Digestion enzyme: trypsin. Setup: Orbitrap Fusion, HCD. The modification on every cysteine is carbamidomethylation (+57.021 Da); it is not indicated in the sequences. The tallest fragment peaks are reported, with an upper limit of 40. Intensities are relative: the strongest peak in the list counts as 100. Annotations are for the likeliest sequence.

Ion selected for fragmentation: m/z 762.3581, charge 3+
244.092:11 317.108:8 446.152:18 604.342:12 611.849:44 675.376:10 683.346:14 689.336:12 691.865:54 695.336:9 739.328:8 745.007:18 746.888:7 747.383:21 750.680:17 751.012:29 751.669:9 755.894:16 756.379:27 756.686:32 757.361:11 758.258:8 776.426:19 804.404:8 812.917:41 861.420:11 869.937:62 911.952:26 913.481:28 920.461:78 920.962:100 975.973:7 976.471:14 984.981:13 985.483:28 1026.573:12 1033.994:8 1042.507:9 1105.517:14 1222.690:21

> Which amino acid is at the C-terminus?
R, that is, arginine.

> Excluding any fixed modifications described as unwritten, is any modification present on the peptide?
No, nothing to report.

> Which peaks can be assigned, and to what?
int. NE (244.092); b3 (317.108); b4 (446.152); y6 (604.342); y12^2 (611.849); y7 (675.376); y13-17^2 (683.346); y13^2 (691.865); y14-18^2 (746.888); y14-17^2 (747.383); y14^2 (755.894); precursor-17^3 (756.686); b7-17 (758.258); y8 (776.426); y15-17^2 (804.404); y15^2 (812.917); y16-17^2 (861.420); y16^2 (869.937); y17-17^2 (911.952); y9 (913.481); y17^2 (920.461); y17^2 13C (920.962); y18-18^2 (975.973); y18-17^2 (976.471); y18^2 (984.981); y18^2 13C (985.483); y10 (1026.573); y12 (1222.690)

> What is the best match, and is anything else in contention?
SDNETNNQCPVLHTATAIGSR
Estimated probability: 99%
Competing matches: none